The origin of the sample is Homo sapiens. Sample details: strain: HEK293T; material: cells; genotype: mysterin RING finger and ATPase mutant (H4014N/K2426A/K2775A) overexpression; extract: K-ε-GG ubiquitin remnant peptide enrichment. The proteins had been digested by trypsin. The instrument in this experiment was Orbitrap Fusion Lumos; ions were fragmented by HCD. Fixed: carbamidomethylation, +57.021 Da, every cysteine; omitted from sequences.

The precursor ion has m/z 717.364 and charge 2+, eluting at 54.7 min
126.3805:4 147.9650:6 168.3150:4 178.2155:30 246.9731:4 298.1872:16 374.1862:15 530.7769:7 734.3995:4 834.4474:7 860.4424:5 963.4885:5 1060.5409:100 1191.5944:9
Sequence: K[+114.0429]MPETFSNLPR (prob. 90%)
Chemical formula: C62H100N18O19S | Share of listed intensity explained: 66% | Cleavages seen: 4 of 10 | Protein match: NEDD4 family-interacting protein 1 (NDFIP1, Q9BT67) | Position in protein: 204-214 | Organism: Homo sapiens | Observed mass: 1432.713 Da
Peak labels:
mz,ion
834.4474,y7+
963.4885,y8+
1060.5409,y9+
530.7769,y9++
1191.5944,y10+
374.1862,b2+